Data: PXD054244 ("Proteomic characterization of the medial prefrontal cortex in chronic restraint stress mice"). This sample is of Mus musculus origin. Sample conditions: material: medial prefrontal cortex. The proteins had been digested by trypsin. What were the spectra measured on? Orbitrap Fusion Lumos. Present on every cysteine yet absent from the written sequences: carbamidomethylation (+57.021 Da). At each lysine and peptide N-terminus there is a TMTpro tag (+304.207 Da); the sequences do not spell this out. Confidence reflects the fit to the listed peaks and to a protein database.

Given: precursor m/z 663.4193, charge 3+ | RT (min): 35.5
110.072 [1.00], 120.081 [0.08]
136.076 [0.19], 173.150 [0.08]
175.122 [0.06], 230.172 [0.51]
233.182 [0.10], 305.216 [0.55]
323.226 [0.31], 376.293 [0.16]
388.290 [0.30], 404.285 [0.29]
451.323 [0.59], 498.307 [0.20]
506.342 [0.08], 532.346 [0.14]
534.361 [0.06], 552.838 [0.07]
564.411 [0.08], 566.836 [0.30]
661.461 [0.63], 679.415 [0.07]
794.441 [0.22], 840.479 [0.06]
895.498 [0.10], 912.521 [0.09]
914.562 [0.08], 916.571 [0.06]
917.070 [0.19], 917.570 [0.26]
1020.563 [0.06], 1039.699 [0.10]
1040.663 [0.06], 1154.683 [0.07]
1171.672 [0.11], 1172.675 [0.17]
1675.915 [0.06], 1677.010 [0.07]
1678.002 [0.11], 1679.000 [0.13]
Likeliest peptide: VQFDTKPLK
Reliability: firm, 99%
Modified residues: only the fixed ones
Intensity explained: 37%
Backbone bonds with an ion: 8 of 8
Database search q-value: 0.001
Protein: NFX1-type zinc finger-containing protein 1 (Znfx1, Q8R151)
Measured neutral mass: 1987.236 Da
Peak identities: 661.461 is y(3), 451.323 is y(1), 305.216 is tag ion, 404.285 is b(1), 794.441 is b(4), 376.293 is a(1), 532.346 is b(2), 895.498 is b(5), 564.411 is y(2), 120.081 is Imm-F, 679.415 is b(3)